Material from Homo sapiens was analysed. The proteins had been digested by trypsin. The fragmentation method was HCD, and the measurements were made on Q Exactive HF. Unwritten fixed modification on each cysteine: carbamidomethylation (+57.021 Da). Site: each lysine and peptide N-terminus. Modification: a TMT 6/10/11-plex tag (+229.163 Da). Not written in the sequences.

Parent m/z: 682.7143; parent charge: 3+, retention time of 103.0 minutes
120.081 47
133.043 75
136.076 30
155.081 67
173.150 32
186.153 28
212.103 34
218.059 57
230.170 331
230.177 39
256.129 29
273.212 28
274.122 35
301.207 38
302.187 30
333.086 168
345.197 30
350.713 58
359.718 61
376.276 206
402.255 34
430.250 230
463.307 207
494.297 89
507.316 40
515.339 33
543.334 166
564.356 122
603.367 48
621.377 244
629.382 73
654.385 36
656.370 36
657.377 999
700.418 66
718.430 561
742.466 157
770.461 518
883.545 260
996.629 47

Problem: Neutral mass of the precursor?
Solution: 2045.121 Da, obtained as 3 × (m/z − 1.00728).

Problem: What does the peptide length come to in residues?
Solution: A total of 15 residues.

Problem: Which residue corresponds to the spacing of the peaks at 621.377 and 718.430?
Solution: The separation is 97.053, consistent with proline (P) at residue mass 97.053.

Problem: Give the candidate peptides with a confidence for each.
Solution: AEINILLCGDPGTSK - firm, 99%

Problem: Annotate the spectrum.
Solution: immonium C(cam) 133.04, PG internal 155.08, CG internal 218.06, whole tag 230.17, PGT internal 256.13, a1 273.21, LC internal 274.12, b1 301.21, y4-18^2 302.19, CGD internal 333.09, y5-18^2 350.71, y5^2 359.72, y1 376.28, a2 402.26, b2 430.25, y2 463.31, a3 515.34, b3 543.33, y3 564.36, y4-18 603.37, y4 621.38, a4 629.38, b4 657.38, y5-18 700.42, y5 718.43, a5 742.47, b5 770.46, b6 883.55, b7 996.63